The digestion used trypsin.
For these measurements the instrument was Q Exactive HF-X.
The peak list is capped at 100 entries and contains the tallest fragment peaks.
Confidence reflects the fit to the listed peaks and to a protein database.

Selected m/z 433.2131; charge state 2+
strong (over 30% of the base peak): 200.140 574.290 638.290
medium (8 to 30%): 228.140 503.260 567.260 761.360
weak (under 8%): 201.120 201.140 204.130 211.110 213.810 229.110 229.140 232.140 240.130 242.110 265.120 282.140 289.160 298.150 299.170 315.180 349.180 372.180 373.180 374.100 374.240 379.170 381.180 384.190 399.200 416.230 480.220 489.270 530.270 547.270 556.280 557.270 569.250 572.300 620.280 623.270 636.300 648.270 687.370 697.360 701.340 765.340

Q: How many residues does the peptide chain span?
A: 8 residues.

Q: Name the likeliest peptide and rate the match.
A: NIASTM(+15.99)GR [near certain, 99%]

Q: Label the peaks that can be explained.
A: 574.290 = y6-CH4SO+; 200.140 = a2+; 638.290 = y6+; 567.260 = y5+; 480.220 = y4+; 299.170 = b3+; 620.280 = y6-H2O+; 232.140 = y2+; 211.110 = b2-NH3+; 379.170 = y3+; 282.140 = b3-NH3+

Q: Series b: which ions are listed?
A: b3.